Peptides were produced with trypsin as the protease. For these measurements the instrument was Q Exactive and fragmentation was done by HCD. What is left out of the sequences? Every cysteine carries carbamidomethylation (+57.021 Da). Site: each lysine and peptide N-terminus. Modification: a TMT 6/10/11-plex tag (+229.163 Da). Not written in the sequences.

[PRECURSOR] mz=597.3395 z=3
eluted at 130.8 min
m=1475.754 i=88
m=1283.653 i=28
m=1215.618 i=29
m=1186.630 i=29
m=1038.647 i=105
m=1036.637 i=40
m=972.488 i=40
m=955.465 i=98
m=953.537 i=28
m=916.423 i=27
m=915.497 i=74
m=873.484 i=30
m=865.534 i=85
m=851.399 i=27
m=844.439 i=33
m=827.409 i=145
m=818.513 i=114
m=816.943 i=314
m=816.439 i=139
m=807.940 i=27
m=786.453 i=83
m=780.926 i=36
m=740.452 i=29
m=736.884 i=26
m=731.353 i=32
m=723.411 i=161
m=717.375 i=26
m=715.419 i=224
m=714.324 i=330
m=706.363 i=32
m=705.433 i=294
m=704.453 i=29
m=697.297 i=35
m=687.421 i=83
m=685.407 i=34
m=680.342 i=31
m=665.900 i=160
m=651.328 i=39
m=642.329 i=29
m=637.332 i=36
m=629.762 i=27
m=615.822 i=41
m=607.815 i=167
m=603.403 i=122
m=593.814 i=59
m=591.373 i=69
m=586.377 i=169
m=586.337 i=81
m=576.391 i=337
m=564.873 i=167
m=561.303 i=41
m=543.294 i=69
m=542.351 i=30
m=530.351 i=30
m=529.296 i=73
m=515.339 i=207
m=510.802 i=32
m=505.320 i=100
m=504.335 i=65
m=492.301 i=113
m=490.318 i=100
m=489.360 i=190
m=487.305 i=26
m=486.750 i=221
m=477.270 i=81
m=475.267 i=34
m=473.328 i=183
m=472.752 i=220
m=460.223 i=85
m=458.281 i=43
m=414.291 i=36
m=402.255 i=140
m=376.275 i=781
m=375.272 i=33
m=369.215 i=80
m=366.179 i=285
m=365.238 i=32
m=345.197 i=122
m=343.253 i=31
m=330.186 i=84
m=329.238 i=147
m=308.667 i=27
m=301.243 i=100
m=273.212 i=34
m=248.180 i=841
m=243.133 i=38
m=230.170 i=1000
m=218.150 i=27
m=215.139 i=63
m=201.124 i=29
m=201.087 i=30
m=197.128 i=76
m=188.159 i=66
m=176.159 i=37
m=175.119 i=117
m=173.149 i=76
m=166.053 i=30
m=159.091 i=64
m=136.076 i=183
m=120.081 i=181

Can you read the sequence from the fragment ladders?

A precursor at m/z 597.3395 with charge 3+ means a neutral mass of 1788.997 Da.

Reading the y ions from the C-terminus, with water plus a proton (19.018) as the start:
y1 376.275: +357.257 = K(+229.16)
y2 489.360: +113.085 = L/I
y3 576.391: +87.031 = S
y4 705.433: +129.042 = E
y5 818.513: +113.080 = L/I
Delta mass, final y ion to intact peptide (MH+): 971.49 = an unresolved gap

b series, N-terminal residue first, counted from a proton (1.007):
b1 345.197: +344.190 = D with the terminal +229.16
b2 460.223: +115.026 = D
b4 731.353: +271.130 = a gap consistent with D + R
b5 844.439: +113.086 = L/I
b6 972.488: +128.049 = Q

These steps get as far as DD{271.130}LQLESLK, leaving the gaps open. Read L as L or I.

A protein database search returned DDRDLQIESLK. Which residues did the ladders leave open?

271.130: RD, 271.128 by calculation
Calculated mass 1788.999 Da; observed 1788.997 Da.

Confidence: 0.99
Explained peaks: 230.170: cleaved tag; 376.275: y1; 576.391: y3; 714.324: b4-NH3; 705.433: y4; 366.179: b4++; 486.750: b6++; 489.360: y2; 607.815: b8++; 723.411: y10++; 665.900: y9++; 827.409: b5-NH3; 816.439: a5; 345.197: b1; 818.513: y5; 955.465: b6-NH3; 460.223: b2; 687.421: y4-H2O; 543.294: b7++; 972.488: b6; 651.328: b9++; 844.439: b5; 731.353: b4; 642.329: b9-H2O++; 1283.653: b9-H2O; 308.667: b3++